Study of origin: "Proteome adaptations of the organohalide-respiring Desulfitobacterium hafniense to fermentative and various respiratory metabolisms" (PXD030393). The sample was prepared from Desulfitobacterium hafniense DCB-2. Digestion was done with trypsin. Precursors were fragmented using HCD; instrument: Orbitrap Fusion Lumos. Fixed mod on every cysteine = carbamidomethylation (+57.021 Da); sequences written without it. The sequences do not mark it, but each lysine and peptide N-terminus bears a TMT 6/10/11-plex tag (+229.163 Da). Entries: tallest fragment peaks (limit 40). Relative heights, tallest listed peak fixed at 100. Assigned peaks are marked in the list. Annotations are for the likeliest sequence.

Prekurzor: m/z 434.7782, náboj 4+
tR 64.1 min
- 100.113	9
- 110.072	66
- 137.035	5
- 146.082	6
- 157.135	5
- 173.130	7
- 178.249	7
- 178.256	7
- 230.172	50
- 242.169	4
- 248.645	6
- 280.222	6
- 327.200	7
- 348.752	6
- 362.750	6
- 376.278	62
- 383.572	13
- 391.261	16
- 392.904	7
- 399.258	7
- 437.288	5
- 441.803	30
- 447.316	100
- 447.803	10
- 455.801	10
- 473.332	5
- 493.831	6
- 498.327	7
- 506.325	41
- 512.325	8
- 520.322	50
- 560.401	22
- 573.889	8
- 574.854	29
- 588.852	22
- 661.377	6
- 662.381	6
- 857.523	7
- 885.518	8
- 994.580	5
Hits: unidentified
Observed mass: 1735.084 Da